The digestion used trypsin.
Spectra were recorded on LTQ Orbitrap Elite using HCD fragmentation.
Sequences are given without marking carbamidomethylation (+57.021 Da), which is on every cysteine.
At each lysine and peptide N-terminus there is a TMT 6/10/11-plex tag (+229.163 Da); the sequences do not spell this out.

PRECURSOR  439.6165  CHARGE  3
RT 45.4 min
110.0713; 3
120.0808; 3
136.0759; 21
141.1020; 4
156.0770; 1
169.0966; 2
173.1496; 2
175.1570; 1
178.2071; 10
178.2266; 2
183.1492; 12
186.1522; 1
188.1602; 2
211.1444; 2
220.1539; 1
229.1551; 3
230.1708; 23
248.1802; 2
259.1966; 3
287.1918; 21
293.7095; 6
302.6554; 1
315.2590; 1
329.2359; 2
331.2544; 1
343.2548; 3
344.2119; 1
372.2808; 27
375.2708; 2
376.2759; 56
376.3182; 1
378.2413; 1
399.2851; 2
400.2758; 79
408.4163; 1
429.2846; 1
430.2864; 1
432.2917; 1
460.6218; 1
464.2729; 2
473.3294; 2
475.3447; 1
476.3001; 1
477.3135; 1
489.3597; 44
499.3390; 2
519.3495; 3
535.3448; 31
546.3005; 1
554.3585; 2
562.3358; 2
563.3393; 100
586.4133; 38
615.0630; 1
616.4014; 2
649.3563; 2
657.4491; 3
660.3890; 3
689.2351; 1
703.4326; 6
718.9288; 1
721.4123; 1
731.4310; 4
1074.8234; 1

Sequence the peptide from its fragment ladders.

Precursor at m/z 439.6165 and 3+, hence neutral mass 1315.828 Da.

In the y series, reading runs from the C-terminus and begins at water plus a proton (19.018):
y1 376.2759: +357.2581 = K(+229.16)
y2 489.3597: +113.0838 = L/I
y3 586.4133: +97.0536 = P
y4 657.4491: +71.0358 = A
Step from the last y ion to MH+: 659.39 = an unread stretch

b series, read from the N-terminus, starting from a proton (1.007):
b1 287.1918: +286.1845 = G with the terminal +229.16
b2 400.2758: +113.0840 = L/I
b3 563.3393: +163.0635 = Y
b4 660.3890: +97.0497 = P
b5 731.4310: +71.0420 = A
Final b -> MH+ less water: 567.39 = an unread stretch

The assignment is GLYPAPLK, and calculation gives its mass as 1315.827 Da. The masses do not tell L from I, so that choice is not read from the ladders.

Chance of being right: 99%
What each peak is:
immonium Y 136.0759
int(PA-28) 141.1020
int(PA) 169.0966
int(PL-28) 183.1492
int(PL) 211.1444
tag ion 230.1708
a1 259.1966
b1 287.1918
y3^2 293.7095
a2 372.2808
y1 376.2759
b2 400.2758
y2 489.3597
a3 535.3448
b3 563.3393
y3 586.4133
y4 657.4491
b4 660.3890
a5 703.4326
b5 731.4310